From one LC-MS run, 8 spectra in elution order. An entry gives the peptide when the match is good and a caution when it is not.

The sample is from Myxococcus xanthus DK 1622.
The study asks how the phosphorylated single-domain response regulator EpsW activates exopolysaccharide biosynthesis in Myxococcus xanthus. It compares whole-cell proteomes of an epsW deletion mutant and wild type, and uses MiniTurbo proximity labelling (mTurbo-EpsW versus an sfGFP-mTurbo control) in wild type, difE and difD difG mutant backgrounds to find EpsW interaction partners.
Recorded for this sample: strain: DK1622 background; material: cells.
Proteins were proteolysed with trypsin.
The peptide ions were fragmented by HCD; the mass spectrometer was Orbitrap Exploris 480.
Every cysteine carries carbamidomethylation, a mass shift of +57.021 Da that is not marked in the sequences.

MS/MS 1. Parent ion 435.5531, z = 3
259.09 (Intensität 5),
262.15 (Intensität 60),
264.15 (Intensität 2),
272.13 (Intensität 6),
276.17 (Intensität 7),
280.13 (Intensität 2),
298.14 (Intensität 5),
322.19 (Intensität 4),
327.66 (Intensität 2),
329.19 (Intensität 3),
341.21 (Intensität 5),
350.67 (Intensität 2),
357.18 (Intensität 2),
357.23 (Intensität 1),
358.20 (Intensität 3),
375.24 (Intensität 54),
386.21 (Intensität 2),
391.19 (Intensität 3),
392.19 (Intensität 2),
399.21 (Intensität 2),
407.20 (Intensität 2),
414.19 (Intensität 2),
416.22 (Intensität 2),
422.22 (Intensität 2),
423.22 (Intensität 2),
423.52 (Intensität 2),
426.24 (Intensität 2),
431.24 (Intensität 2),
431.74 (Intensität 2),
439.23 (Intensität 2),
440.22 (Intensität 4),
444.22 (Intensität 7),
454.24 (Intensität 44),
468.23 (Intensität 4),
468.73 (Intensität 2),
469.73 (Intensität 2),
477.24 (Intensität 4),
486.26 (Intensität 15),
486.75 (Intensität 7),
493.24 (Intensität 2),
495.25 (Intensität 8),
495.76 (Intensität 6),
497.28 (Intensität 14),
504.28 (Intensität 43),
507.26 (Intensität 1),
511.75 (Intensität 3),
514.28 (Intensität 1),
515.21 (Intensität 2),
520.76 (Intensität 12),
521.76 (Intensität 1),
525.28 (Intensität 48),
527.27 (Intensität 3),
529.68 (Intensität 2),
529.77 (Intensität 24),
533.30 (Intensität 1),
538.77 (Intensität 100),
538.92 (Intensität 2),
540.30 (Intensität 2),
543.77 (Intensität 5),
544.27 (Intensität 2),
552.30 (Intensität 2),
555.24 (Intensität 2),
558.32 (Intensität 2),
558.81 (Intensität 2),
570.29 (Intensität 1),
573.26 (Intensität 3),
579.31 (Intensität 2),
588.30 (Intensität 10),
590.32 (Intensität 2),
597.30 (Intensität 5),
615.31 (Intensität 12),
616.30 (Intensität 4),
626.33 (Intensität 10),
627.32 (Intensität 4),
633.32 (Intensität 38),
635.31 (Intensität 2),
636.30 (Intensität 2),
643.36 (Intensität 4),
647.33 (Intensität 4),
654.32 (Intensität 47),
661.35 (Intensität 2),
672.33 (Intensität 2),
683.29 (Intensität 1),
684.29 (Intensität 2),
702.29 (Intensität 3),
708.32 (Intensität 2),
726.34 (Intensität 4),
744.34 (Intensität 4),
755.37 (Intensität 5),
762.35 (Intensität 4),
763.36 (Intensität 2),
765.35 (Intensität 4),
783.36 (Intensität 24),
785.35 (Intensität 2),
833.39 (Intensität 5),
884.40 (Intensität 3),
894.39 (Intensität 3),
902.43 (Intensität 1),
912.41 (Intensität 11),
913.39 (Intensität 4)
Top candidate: EVSRAEEELSR [99%]
Formula: C52H89N17O22; Precursor error: +0.5 ppm; Intensity explained: 69%; Cleavages seen: 7 of 10; Species: Myxococcus xanthus
Labelled peaks: y9++ 538.77; y2+ 262.15; y3+ 375.24; b5-H2O+ 525.28; b6-H2O+ 654.32; b4-H2O+ 454.24; y4+ 504.28; y5+ 633.32; b7-H2O+ 783.36; y9-H2O++ 529.77; y4-H2O+ 486.26; y5-H2O+ 615.31; b8-H2O+ 912.41; y10++ 588.30; y8++ 495.25; SRAE internal 444.22; b3-H2O+ 298.14; b8-NH3+ 913.39; b7-H2O++ 392.19; b6-H2O++ 327.66; b6+ 672.33

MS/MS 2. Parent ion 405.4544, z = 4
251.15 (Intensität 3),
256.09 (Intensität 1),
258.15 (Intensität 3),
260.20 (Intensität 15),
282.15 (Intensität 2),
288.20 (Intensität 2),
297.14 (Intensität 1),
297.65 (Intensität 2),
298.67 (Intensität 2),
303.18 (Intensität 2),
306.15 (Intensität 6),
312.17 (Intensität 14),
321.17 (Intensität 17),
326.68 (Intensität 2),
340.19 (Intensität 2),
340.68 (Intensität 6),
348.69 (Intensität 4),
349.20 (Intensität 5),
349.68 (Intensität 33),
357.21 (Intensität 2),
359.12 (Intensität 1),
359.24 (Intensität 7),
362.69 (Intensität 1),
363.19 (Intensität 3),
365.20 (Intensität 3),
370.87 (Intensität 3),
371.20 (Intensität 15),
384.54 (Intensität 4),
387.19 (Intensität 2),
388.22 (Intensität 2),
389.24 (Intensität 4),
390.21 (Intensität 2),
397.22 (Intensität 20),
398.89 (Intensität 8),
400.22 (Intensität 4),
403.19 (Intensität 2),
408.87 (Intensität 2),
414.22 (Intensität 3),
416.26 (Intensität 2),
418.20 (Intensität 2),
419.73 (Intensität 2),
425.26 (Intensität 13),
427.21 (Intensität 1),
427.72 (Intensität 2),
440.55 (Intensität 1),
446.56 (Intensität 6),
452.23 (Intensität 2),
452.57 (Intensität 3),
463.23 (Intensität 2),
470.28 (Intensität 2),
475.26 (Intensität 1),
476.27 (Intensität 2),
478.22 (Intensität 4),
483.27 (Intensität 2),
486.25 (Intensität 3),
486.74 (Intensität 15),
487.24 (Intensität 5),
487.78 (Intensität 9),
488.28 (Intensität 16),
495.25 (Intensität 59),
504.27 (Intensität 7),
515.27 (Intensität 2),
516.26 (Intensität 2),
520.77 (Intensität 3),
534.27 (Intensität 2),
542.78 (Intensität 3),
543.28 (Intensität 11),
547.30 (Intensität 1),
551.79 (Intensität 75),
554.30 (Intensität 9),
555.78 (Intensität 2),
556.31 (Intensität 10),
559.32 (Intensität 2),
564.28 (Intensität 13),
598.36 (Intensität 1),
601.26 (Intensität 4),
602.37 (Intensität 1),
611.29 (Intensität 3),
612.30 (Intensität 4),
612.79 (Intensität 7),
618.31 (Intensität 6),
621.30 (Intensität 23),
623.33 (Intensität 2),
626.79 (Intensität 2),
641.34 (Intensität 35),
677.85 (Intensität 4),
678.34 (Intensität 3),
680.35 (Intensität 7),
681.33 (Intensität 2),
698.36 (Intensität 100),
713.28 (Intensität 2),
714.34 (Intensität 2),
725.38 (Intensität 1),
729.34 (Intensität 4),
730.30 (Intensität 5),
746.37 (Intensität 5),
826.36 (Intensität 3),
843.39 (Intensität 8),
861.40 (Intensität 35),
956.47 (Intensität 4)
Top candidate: TYLNSSDREHLQR [90%]
Formula: C67H107N23O24; Precursor error: +1.6 ppm; Intensity explained: 8%; Cleavages seen: 7 of 12; Species: Myxococcus xanthus
Labelled peaks: y10++ 621.30; y9++ 564.28; y10-NH3++ 612.79; y10-H2O++ 612.30; y11++ 677.85; y8++ 520.77; y11+++ 13C 452.57; y2+ 303.18; y11+++ 452.23; y3+ 416.26; y6++ 419.73; b12-NH3++ 714.34

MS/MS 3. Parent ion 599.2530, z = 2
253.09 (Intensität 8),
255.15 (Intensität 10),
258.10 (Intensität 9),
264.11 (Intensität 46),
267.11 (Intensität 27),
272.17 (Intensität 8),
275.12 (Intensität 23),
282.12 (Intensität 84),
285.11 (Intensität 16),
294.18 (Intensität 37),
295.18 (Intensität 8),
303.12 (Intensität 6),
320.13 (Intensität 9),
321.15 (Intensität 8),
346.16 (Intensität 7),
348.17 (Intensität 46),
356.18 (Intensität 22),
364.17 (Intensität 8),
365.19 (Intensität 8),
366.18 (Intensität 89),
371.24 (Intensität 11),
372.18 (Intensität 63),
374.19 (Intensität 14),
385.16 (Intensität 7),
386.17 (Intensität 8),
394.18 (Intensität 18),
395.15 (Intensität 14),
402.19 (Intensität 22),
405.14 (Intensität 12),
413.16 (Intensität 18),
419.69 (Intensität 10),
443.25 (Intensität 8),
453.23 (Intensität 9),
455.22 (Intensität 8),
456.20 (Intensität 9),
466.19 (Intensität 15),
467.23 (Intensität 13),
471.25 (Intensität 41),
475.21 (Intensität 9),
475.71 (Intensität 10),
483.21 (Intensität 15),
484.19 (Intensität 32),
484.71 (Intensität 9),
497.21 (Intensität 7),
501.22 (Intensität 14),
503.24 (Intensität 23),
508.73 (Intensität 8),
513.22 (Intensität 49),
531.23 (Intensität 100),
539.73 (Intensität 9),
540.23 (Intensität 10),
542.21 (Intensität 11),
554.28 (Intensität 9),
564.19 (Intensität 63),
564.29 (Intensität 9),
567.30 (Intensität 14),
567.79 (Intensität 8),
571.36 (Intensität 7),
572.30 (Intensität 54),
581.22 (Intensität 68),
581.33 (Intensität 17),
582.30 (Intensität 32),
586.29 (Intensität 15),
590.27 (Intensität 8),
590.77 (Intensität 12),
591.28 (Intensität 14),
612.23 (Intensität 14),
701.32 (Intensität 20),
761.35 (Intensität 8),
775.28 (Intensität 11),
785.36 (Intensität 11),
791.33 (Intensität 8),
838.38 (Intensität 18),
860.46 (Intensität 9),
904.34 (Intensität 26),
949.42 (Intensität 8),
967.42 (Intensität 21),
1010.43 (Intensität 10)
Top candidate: TEEHDYEFK [90%]
Formula: C53H72N12O20; Precursor error: -6.0 ppm; Intensity explained: 14%; Cleavages seen: 6 of 8; Species: Myxococcus xanthus
Labelled peaks: y2+ 294.18; b7+ 904.34; y7+ 967.42; y5+ 701.32; y6+ 838.38; y4+ 586.29; b5+ 612.23; b6+ 775.28; y7-NH3++ 475.71; y6++ 419.69; y8-NH3++ 540.23; y7-H2O++ 475.21; y8-H2O++ 539.73; y7-H2O+ 949.42; b4+ 497.21

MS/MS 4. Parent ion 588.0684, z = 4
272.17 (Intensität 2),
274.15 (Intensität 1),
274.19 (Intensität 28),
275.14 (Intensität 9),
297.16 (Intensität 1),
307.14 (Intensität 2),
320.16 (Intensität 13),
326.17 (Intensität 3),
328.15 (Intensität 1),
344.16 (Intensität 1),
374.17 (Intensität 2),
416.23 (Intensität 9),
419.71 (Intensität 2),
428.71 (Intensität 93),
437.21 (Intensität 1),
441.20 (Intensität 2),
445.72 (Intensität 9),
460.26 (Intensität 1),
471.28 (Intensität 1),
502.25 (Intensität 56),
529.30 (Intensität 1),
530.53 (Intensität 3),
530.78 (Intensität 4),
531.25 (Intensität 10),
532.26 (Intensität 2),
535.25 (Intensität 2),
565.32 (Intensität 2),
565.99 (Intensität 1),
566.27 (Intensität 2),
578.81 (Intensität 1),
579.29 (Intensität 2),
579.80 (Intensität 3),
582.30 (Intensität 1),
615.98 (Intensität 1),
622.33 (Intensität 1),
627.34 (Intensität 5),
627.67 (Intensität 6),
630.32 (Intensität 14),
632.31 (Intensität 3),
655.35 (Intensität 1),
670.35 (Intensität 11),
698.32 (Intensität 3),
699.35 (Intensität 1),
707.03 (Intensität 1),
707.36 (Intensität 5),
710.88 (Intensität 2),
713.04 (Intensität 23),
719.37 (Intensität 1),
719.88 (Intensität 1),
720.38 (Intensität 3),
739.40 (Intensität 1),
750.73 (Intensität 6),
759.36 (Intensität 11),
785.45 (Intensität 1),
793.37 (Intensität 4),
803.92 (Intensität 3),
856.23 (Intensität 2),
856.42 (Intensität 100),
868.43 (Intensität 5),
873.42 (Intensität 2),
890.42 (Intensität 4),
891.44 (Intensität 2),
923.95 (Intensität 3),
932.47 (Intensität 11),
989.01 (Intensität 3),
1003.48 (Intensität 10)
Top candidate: VLQEGEVRPVGEDRPVTVDVR [45%] or VIQEGEVRPVGEDRPVTVDVR [45%]
Leucine and isoleucine cannot be told apart here.
Labelled peaks under the best match: y2+ 274.19; y19+++ 713.04; y18+++ 670.35; y17+++ 13C 627.67; y20+++ 750.73; y17+++ 627.34; y15+++ 565.32; y13-H2O++ 710.88; y7+ 785.45; y8++ 471.28; y13++ 719.88
Probable co-eluting peptide: TAFPEVDGSPR (2+), giving y2+ 272.17; b3+ 320.16; y4+ 416.23; y5+ 531.25; y6+ 630.32; y7+ 759.36; y8+ 856.42; y9+ 1003.48

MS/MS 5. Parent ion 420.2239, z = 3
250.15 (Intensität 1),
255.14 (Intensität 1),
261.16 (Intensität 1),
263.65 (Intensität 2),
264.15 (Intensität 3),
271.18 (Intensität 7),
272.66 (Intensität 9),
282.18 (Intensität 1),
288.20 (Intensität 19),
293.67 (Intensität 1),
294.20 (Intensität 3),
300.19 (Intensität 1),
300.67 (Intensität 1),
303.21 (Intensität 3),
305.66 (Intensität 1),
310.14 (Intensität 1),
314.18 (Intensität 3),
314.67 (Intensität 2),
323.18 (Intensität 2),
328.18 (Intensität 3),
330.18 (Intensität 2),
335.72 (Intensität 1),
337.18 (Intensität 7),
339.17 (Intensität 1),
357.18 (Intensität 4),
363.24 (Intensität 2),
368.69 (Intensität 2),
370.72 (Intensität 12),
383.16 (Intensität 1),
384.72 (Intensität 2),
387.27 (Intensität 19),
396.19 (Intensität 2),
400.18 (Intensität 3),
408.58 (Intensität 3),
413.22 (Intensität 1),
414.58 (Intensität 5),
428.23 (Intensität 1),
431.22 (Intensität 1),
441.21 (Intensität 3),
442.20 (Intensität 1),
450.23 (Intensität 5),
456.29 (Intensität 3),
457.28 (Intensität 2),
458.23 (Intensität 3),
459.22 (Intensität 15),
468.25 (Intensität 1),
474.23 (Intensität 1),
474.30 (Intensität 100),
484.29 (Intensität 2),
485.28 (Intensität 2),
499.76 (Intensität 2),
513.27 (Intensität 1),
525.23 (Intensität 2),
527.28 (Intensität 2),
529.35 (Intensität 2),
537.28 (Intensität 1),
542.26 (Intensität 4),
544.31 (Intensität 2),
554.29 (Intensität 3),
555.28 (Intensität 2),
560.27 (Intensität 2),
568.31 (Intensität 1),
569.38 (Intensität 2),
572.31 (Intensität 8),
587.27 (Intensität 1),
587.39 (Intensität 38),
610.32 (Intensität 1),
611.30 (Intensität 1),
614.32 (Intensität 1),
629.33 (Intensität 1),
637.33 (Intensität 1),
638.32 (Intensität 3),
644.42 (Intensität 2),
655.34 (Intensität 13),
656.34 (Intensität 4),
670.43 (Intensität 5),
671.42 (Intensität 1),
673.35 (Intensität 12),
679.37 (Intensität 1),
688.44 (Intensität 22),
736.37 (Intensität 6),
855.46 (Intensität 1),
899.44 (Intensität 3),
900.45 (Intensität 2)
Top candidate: LFVYGFNDKR [90%]
Formula: C60H87N15O15; Precursor error: -0.6 ppm; Intensity explained: 5%; Cleavages seen: 4 of 9; Species: Myxococcus xanthus
Labelled peaks: y6+ 736.37; y7++ 450.23; y7+ 899.44; y2+ 303.21; y8++ 499.76; y6++ 368.69; b2+ 261.16
Probable co-eluting peptide: SKNELTLSVLR (3+), giving y2+ 288.20; b3+ 330.18; y3+ 387.27; b4+ 459.22; y4+ 474.30; b5+ 572.31; y5+ 587.39; b6+ 673.35; y6+ 688.44

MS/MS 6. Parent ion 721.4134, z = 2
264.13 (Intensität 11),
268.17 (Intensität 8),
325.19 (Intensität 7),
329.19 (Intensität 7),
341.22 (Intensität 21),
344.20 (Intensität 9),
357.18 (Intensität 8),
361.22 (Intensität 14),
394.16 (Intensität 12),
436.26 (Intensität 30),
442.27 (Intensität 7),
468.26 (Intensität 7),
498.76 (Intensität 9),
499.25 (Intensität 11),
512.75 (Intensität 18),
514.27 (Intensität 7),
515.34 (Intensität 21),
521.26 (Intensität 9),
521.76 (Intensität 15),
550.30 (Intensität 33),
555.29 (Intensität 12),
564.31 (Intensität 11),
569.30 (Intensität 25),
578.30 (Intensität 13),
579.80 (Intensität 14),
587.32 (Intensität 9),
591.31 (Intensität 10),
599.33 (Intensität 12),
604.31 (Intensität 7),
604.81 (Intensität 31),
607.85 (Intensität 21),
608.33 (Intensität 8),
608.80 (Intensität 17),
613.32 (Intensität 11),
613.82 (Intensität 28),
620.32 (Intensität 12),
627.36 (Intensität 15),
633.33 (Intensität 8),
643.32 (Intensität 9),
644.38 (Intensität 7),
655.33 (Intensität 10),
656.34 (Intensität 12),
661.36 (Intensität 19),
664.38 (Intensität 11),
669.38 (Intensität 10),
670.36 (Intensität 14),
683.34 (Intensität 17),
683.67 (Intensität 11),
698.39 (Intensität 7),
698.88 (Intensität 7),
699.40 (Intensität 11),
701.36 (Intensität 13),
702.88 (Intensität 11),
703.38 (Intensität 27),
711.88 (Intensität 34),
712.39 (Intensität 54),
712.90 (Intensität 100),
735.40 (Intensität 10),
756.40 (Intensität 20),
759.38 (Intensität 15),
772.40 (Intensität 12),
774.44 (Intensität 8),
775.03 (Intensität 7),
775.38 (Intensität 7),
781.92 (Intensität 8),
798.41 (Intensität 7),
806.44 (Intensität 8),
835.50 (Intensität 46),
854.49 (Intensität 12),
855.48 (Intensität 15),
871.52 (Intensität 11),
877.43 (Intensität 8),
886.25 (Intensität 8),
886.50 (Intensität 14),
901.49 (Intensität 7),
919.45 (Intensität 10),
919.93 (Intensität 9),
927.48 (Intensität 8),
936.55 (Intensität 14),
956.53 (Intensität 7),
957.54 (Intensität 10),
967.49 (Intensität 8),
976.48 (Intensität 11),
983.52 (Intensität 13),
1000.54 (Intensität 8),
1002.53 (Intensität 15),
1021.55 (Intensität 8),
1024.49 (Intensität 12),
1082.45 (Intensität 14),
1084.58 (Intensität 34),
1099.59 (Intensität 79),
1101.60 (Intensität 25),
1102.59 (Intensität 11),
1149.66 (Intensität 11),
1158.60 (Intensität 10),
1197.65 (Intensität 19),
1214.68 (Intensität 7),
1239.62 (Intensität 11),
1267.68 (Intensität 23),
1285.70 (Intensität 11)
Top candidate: NLLTENIEALRR [90%]
Formula: C61H108N20O20; Precursor error: +5.1 ppm; Intensity explained: 31%; Cleavages seen: 8 of 11; Species: Myxococcus xanthus
Labelled peaks: p-NH3++ 712.90; p-H2O++ 712.39; y9-NH3+ 1084.58; y7++ 436.26; y9+ 1101.60; b11+ 1267.68; b3+ 341.22; y4+ 515.34; y10++ 607.85; y10-NH3+ 1197.65; y5-NH3+ 627.36; y8-NH3+ 983.52; y10-NH3++ 599.33; y7-NH3+ 854.49; y7+ 871.52; y11++ 664.38; b8+ 927.48; y8+ 1000.54; ENI internal 357.18; y10+ 1214.68; y5+ 644.38; b4+ 442.27

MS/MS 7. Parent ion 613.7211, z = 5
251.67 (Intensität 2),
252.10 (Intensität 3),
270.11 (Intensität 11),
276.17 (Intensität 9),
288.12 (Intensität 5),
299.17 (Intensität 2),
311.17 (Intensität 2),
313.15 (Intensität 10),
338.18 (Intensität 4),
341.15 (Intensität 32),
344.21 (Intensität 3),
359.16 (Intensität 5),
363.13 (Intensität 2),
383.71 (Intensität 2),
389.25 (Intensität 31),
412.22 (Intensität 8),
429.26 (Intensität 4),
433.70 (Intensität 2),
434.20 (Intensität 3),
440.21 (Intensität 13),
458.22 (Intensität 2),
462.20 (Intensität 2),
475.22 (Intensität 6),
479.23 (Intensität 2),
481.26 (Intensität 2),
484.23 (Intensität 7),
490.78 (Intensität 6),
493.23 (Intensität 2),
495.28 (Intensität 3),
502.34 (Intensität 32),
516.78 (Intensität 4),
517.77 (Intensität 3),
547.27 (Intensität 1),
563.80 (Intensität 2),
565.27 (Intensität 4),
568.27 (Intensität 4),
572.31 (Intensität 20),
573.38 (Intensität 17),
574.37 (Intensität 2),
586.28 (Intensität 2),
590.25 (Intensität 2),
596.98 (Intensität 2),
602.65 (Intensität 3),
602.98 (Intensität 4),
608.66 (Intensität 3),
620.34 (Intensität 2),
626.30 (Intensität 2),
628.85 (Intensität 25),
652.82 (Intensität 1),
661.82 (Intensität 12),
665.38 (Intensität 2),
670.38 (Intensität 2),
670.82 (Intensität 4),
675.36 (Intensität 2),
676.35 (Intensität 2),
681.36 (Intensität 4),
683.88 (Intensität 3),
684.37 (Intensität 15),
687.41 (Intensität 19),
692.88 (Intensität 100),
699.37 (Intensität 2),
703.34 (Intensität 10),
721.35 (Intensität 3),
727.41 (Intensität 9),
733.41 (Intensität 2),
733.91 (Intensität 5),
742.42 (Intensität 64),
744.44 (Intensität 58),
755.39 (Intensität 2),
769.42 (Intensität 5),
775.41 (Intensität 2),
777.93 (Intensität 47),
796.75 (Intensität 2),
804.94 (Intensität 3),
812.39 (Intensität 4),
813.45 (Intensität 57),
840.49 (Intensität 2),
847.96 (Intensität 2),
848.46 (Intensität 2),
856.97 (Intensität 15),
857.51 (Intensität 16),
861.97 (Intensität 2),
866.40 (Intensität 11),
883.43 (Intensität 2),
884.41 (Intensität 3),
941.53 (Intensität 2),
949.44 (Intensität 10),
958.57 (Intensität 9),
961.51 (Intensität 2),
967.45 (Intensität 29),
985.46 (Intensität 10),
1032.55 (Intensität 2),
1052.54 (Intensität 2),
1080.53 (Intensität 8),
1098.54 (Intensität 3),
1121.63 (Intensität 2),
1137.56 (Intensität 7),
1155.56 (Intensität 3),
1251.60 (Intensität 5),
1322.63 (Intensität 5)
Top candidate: QHDALLGAEDPKLSEMALLASVVHTYQK [60%]
Labelled peaks: b5+ 565.27; y9++ 516.78; y5+ 676.35; y8+ 961.51; y9+ 1032.55; y6+ 775.41; y12++ 665.38; b20++ 1052.54; y8++ 481.26; b5-H2O+ 547.27

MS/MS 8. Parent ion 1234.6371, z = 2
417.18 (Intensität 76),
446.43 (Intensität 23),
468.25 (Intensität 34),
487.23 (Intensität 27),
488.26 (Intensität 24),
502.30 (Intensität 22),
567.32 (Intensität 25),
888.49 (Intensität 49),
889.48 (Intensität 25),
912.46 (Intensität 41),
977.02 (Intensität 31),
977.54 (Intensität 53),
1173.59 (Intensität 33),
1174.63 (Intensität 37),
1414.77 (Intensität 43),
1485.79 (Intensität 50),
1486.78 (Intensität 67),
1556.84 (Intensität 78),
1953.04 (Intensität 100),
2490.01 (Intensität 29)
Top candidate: VDVMAPEAVAAQIDAVASDIGAGAVK [90%]
Formula: C106H178N28O37S; Precursor error: -1.3 ppm; Intensity explained: 64%; Cleavages seen: 7 of 25; Species: Myxococcus xanthus
Labelled peaks: y21+ 1953.04; y17+ 1556.84; DVMA internal 417.18; y16+ 1485.79; y10+ 888.49; y15+ 1414.77; b9+ 912.46; PEAVA internal 468.25; y13+ 1173.59; y21++ 977.02; y6+ 502.30